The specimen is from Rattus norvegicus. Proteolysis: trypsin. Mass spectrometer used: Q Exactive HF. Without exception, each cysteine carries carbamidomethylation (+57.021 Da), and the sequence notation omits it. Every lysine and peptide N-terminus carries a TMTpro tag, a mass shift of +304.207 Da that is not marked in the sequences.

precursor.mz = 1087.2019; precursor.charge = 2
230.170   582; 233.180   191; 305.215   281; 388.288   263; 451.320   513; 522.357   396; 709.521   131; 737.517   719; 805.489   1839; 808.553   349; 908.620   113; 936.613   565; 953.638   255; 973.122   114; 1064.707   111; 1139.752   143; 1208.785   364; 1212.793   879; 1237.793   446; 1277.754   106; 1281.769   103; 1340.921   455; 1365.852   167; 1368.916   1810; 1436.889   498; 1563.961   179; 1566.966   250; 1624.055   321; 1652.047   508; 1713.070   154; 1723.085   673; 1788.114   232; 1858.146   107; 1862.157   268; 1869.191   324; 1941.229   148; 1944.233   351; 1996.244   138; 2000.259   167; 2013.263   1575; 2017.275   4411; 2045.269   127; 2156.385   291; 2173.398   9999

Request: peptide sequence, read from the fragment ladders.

The precursor, m/z 1087.2019 with charge state 2+, has neutral mass 2172.389 Da.

Reading from the C-terminal end, the y series starts at water plus a proton (19.018):
y1 451.320: +432.302 = K(+304.21)
y2 522.357: +71.037 = A
y4 805.489: +283.132 = possibly P + W (order not shown)
y5 1237.793: +432.304 = K(+304.21)
y6 1365.852: +128.059 = Q
y7 1436.889: +71.037 = A
Between the last y ion and the whole peptide (MH+): 736.51 = K(+304.21) with the terminal +304.21

b-ion series, N-terminus onward, starting at 1.007 (a proton):
b1 737.517: +736.510 = K(+304.21) with the terminal +304.21
b2 808.553: +71.036 = A
b3 936.613: +128.060 = Q
b4 1368.916: +432.303 = K(+304.21)
b6 1652.047: +283.131 = possibly P + W (order not shown)
b7 1723.085: +71.038 = A
Last b ion to whole peptide (MH+, less water): 432.30 = K(+304.21)

Together the steps give KAQK<gap 283.131>AK, with each open stretch written as its mass.

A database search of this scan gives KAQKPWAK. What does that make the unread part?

283.131: PW, 283.132 by calculation
Peptide mass: 2172.389 Da (calculated).

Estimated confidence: 0.99
Peaks accounted for: y1 at 451.320 | y2 at 522.357 | y4 at 805.489 | y5 at 1237.793 | y6 at 1365.852 | y7 at 1436.889 | b1 at 737.517 | b2 at 808.553 | b3 at 936.613 | b4 at 1368.916 | b6 at 1652.047 | b7 at 1723.085 | a1 at 709.521 | a3 at 908.620 | a4 at 1340.921 | a6 at 1624.055 | parent at 2173.398 | cleaved tag at 305.215